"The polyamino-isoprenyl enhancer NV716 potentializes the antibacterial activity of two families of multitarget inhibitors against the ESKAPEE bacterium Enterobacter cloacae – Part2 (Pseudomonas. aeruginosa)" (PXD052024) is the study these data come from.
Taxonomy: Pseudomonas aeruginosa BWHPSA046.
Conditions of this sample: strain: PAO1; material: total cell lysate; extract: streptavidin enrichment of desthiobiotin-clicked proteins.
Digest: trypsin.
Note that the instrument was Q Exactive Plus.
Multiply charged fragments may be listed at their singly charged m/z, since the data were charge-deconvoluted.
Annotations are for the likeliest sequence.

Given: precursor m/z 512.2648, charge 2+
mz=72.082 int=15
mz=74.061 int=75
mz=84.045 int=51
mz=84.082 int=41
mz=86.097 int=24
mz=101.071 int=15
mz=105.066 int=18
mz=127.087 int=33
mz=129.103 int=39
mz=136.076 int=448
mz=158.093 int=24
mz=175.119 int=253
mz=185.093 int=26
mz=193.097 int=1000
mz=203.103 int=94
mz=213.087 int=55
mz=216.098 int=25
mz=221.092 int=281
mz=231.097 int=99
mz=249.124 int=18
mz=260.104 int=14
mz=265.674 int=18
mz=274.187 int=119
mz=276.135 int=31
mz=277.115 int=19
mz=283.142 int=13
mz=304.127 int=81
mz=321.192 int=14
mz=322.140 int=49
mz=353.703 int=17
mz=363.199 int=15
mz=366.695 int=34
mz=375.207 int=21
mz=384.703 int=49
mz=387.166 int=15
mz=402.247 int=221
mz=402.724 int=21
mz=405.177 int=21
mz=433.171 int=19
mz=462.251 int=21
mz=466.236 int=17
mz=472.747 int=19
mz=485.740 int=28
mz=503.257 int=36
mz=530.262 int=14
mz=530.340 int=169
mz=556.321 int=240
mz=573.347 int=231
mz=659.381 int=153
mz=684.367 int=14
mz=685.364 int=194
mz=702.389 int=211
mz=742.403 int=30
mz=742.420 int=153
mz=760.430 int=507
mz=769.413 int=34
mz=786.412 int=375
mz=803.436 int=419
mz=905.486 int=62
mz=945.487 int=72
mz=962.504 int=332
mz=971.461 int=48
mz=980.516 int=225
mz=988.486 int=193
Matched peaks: 175.119 y1 +R | 274.187 y2 +V | 402.247 y3 +Q | 573.347 y4 +K(carb) | 702.389 y5 +E | 803.436 y6 +T | 221.092 b2 +GY | 322.140 b3 +T | 158.093 y1-NH3 | 556.321 y4-NH3 | 685.364 y5-NH3 | 786.412 y6-NH3 | 304.127 b3-H2O | 433.171 b4-H2O | 193.097 a2 | 503.257 precursor-H2O^2 | 203.103 internal TE-CO | 213.087 internal TE-H2O | 231.097 internal TE | 72.082 imm(V) | 74.061 imm(T) | 84.045 imm(E-H2O) | 101.071 imm(Q) | 136.076 imm(Y)
Matches:
* GYTEK(carb)QVR (90%)
Modified residues: carbamylation on K5; Elemental formula: C43H70N14O15; Error: +0.5 ppm; Share of listed intensity explained: 64%; Bonds covered: 6 of 7; Precursor neutral mass: 1022.515 Da; Order taken from the database: G1-Y2